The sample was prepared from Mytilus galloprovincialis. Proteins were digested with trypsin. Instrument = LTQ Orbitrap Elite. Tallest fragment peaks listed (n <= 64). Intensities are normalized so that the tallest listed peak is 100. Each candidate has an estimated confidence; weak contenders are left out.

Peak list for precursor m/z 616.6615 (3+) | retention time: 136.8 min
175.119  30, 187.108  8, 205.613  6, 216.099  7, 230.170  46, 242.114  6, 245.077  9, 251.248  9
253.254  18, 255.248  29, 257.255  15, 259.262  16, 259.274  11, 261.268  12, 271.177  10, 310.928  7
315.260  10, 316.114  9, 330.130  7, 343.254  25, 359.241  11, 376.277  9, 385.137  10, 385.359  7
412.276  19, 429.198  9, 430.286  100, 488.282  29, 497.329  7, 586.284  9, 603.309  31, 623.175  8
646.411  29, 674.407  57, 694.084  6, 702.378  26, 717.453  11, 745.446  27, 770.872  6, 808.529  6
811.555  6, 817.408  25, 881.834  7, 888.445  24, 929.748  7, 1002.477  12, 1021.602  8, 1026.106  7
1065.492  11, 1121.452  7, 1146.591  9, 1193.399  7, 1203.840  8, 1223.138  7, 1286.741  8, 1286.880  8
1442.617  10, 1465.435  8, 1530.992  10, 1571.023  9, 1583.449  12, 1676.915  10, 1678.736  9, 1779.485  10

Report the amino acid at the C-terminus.
Arginine (R).

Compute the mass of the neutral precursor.
1846.963 Da, the result of (m/z minus 1.00728) times 3.

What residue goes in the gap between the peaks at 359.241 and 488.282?
With a residue mass of 129.043, glutamate (E) matches the gap of 129.041.

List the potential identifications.
(tmt)-LSPFATNADVDEALR
Chance of being right: 0.99

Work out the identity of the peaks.
  175.119 y1
  216.099 int(TN)
  230.170 whole tag
  245.077 int(DE)
  271.177 y2-NH3
  315.260 a1
  316.114 int(DEA)
  330.130 int(DVD)
  343.254 b1
  359.241 y3
  412.276 b2-H2O
  429.198 int(DEAL)
  430.286 b2
  488.282 y4
  586.284 y5-NH3
  603.309 y5
  646.411 a4
  674.407 b4
  702.378 y6
  717.453 a5
  745.446 b5
  817.408 y7
  888.445 y8
  1002.477 y9
  1146.591 b9

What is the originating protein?
DNA replication licensing factor MCM5 (MGAL_10B062031, A0A8B6FY22), residues 546 to 560.

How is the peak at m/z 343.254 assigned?
The signal at m/z 343.254 corresponds to b1, namely the first residue (L), charge 1+.

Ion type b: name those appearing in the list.
b1, b2, b4, b5 and b9.

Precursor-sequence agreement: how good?
By calculation the m/z is 616.6615, which means an error of -0.1 ppm.